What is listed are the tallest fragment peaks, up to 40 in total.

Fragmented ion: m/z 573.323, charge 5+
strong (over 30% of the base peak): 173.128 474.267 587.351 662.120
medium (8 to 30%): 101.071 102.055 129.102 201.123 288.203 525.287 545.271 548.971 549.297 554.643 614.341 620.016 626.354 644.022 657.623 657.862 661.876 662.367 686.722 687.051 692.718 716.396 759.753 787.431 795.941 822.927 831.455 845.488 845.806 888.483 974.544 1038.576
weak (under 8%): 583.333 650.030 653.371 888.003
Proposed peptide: TVQSALTIREADRIVHALTAELGELR
Estimated probability: 0.90
Competing matches: none in contention
Modified residues: none | Intensity explained: 50% | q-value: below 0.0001 | Protein match: Prepilin-type N-terminal cleavage/methylation domain-containing protein (Amuc_1524, B2ULF8) | Organism: Akkermansia muciniphila | Measured neutral mass: 2861.579 Da
Fragment annotation: 288.203 -> y2, 474.267 -> y4, 587.351 -> y5, 716.396 -> y6, 787.431 -> y7, 888.483 -> y8, 201.123 -> b2, 1038.576 -> b19++, 692.718 -> b19+++, 173.128 -> a2, 101.071 -> imm Q, 102.055 -> imm E

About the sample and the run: Species: Akkermansia muciniphila ATCC BAA-835. The sample: strain: MucT (ATCC BAA-835); material: cells; medium: basal medium; treatment: vehicle control; time: 21 h. The digestion used trypsin. Tandem mass spectra were obtained on Orbitrap Exploris 480 by means of HCD fragmentation.